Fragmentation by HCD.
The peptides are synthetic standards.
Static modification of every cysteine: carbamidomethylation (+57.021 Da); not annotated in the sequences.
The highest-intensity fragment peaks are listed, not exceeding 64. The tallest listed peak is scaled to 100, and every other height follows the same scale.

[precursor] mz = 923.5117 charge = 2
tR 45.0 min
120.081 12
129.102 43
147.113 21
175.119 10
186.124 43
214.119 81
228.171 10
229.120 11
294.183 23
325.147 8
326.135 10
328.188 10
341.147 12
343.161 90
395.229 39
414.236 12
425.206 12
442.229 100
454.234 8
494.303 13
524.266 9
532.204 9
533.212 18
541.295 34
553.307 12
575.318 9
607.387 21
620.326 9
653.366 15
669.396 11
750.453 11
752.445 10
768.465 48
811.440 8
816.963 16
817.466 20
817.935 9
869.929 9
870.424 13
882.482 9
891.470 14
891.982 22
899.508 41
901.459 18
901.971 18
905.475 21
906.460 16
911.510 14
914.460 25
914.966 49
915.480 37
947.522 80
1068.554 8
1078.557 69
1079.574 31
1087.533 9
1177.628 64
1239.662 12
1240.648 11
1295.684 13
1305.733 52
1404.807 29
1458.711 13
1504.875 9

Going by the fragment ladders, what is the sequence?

The precursor ion at m/z 923.5117 carries charge 2+, so its neutral mass is 1845.009 Da.

y series, read from the C-terminus, beginning at water plus a proton (19.018):
y1 147.113: +128.095 = K
y2 294.183: +147.070 = F
y3 395.229: +101.046 = T
y4 494.303: +99.074 = V
y5 607.387: +113.084 = L/I
y? 947.522: +340.135 = unidentified residues
y? 1078.557: +131.035 = M
y? 1177.628: +99.071 = V
y? 1305.733: +128.105 = K
y? 1404.807: +99.074 = V
Beyond the last y ion, up to the whole peptide (MH+): 441.21 = unidentified residues

b series, read from the N-terminus, beginning at a proton (1.007):
b2 214.119: +213.112 = a gap that could be G + R, or N + V
b3 343.161: +129.042 = E
b4 442.229: +99.068 = V
b5 541.295: +99.066 = V
b6 669.396: +128.101 = K
b7 768.465: +99.069 = V
b8 899.508: +131.043 = M
b? 1239.662: +340.154 = unidentified residues

Reading, N- to C-terminus: [gap 213.112]EVVKVM[gap 340.154]LVTFK (unresolved stretches are given as masses). Mass does not tell L from I, so L stands for either.

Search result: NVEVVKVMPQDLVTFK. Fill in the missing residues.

NV accounts for the 213.112 gap (calc. 213.111).
PQD accounts for the 340.154 gap (calc. 340.138).
Its calculated mass is 1845.007 Da, and the precursor gives 1845.009.

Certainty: secure
Peak labels: 147.11 is y1, 294.18 is y2, 395.23 is y3, 494.30 is y4, 607.39 is y5, 947.52 is y8, 1078.56 is y9, 1177.63 is y10, 1305.73 is y11, 653.37 is y11 2+, 1404.81 is y12, 752.45 is y13 2+, 816.96 is y14 2+, 214.12 is b2, 343.16 is b3, 442.23 is b4, 541.30 is b5, 669.40 is b6, 768.47 is b7, 899.51 is b8, 1239.66 is b11, 620.33 is b11 2+, 129.10 is y1-H2O, 325.15 is b3-H2O, 326.14 is b3-NH3, 425.21 is b4-NH3, 524.27 is b5-NH3, 750.45 is b7-H2O, 882.48 is b8-NH3, 186.12 is a2, 414.24 is a4, 228.17 is int VK, 229.12 is int VE, 328.19 is int VEV, 341.15 is int PQD, 454.23 is int PQDL, 120.08 is F immonium, 817.47 is y14 2+ M+1